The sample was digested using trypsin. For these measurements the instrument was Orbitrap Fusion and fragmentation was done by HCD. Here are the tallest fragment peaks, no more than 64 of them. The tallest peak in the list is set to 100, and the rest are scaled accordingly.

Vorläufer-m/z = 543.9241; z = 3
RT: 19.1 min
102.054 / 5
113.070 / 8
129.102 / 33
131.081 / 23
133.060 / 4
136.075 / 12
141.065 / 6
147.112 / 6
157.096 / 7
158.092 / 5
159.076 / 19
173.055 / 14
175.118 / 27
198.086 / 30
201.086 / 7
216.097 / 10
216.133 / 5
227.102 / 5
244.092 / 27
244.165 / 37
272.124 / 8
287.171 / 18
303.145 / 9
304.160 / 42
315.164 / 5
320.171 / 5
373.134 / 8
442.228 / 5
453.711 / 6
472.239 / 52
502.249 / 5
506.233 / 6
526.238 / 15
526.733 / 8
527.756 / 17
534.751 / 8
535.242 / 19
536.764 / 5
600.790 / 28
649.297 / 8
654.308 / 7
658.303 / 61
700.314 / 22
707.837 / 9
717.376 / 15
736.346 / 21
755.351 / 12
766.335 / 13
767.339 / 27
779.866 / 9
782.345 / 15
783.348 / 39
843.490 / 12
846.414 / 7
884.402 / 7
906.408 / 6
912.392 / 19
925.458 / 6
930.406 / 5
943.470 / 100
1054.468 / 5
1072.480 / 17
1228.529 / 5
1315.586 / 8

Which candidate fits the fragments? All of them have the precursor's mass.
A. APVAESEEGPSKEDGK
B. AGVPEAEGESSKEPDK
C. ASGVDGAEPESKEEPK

C, that is, ASGVDGAEPESKEEPK.

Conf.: 99%
Peak labels: {"943.47": "y8", "658.30": "y12++", "472.24": "y8++", "244.17": "y2", "129.10": "y1-H2O", "198.09": "b3-H2O", "600.79": "y11++", "244.09": "DGA internal", "131.08": "a2", "700.31": "PESKEE internal", "736.35": "y14++", "159.08": "b2", "287.17": "a4", "527.76": "y9-H2O++", "717.38": "y6", "173.06": "DG internal", "766.34": "b9-H2O", "216.10": "b3", "707.84": "y13++", "779.87": "y15++", "649.30": "y12-H2O++", "272.12": "GVD internal", "373.13": "DGAE internal", "1315.59": "y12", "157.10": "GV internal", "201.09": "AE internal", "846.41": "y7", "147.11": "y1", "925.46": "y8-H2O", "141.07": "b2-H2O", "216.13": "SK internal", "227.10": "EP internal", "315.16": "b4", "536.76": "y9++", "502.25": "y4", "102.05": "imm. E", "442.23": "PESK internal"}